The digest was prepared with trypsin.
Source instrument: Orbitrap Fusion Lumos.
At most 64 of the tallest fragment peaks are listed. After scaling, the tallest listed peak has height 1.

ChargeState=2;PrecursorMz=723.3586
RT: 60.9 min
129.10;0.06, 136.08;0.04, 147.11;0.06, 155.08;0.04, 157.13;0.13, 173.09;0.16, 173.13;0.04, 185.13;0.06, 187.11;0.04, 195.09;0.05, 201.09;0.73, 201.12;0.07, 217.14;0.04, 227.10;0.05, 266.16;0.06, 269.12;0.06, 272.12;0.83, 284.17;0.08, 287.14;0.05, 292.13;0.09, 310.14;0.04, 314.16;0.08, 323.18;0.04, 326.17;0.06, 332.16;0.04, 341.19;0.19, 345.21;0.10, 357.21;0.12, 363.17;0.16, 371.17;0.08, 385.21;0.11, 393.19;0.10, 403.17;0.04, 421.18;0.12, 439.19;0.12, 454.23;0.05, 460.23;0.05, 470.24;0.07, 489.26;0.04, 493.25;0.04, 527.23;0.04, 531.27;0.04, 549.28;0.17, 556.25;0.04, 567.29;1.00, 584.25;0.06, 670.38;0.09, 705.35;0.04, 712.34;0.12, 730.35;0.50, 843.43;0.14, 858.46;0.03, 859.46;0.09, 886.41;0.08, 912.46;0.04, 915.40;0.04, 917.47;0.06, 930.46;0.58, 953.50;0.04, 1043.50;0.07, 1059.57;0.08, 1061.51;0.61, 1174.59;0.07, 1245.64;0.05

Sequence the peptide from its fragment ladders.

From precursor m/z 723.3586 and charge 2+, the neutral mass comes to 1444.703 Da.

Beginning at water plus a proton (19.018), read the y ions from the C-terminus:
y1 147.11: +128.09 = K
y2 284.17: +137.06 = H
y3 341.19: +57.02 = G
y4 470.24: +129.05 = E
y5 567.29: +97.05 = P
y6 730.35: +163.06 = Y
y7 843.43: +113.08 = L/I
y8 930.46: +87.03 = S
y9 1061.51: +131.05 = M
y10 1174.59: +113.08 = L/I
y11 1245.64: +71.05 = A
MH+ exceeds the last y ion by 200.07, corresponding to maybe A + E; order not shown

The b-ion series, read from the N-terminus, with a start of 1.007 (one proton):
b2 201.09: +200.08 = maybe A + E; order not shown
b3 272.12: +71.03 = A
b4 385.21: +113.09 = L/I

The steps fix <gap 200.08>ALMSLYPEGHK, where a mass stands for residues that they leave open. L = Leu or Ile.

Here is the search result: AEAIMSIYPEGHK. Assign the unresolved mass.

AE accounts for the 200.08 gap (calc. 200.080).
Peptide mass: 1444.702 Da (calculated).

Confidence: near certain
Peak identities: 147.11 = y1, 284.17 = y2, 341.19 = y3, 470.24 = y4, 567.29 = y5, 730.35 = y6, 843.43 = y7, 930.46 = y8, 1061.51 = y9, 1174.59 = y10, 1245.64 = y11, 201.09 = b2, 272.12 = b3, 385.21 = b4, 129.10 = y1-H2O, 266.16 = y2-H2O, 549.28 = y5-H2O, 712.34 = y6-H2O, 912.46 = y8-H2O, 1043.50 = y9-H2O, 173.09 = a2, 357.21 = a4, 157.13 = int(AI-CO), 173.13 = int(SI-CO), 185.13 = int(AI), 195.09 = int(GH), 201.12 = int(SI), 227.10 = int(PE), 314.16 = int(IMS-H2O), 332.16 = int(IMS), 421.18 = int(PEGH), 136.08 = Imm-Y
Looks chimeric with: GQTVTVSTPIDPTK (2+), giving 287.14 = b3, 345.21 = y3, 670.38 = y6, 858.46 = y8